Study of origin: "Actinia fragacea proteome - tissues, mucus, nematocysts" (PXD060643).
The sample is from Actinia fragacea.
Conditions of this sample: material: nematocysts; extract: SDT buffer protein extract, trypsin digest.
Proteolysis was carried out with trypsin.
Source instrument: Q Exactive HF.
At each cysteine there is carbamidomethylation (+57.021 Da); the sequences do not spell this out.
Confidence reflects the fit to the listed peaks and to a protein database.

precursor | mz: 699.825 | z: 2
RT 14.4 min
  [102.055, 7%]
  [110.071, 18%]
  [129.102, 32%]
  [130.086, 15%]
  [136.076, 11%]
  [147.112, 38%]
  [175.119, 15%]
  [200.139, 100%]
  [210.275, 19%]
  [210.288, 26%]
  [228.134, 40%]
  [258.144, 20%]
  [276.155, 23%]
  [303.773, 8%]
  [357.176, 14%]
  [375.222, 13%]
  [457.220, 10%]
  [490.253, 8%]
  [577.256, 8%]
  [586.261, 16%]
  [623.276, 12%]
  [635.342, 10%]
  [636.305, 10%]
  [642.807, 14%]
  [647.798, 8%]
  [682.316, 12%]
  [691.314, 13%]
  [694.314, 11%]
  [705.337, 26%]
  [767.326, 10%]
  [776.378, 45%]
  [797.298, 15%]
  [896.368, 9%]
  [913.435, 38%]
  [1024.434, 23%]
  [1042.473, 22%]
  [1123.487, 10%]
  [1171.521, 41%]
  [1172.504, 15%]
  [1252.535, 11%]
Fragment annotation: E immonium at 102.055; H immonium at 110.071; y1-H2O at 129.102; y1-NH3 at 130.086; y1 at 147.112; a2 at 200.139; b2 at 228.134; y2-H2O at 258.144; y2 at 276.155; b3 at 357.176; y3 at 375.222; y8^2 at 457.220; y4 at 490.253; y10-H2O^2 at 577.256; y10^2 at 586.261; b5 at 623.276; y11^2 at 642.807; precursor-NH3^2 at 691.314; b6 at 694.314; y6 at 705.337; y7 at 776.378; y8 at 913.435; b9 at 1024.434; y9 at 1042.473; b10 at 1123.487; y10 at 1171.521; b11 at 1252.535
Hits:
1. NIEEHASQDVEK, strong, 90%
Modifications: none
Molecular formula: C57H91N17O24
Matched intensity: 79%
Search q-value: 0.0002
Neutral mass: 1397.635 Da
Residues the ladder does not order: S7-Q8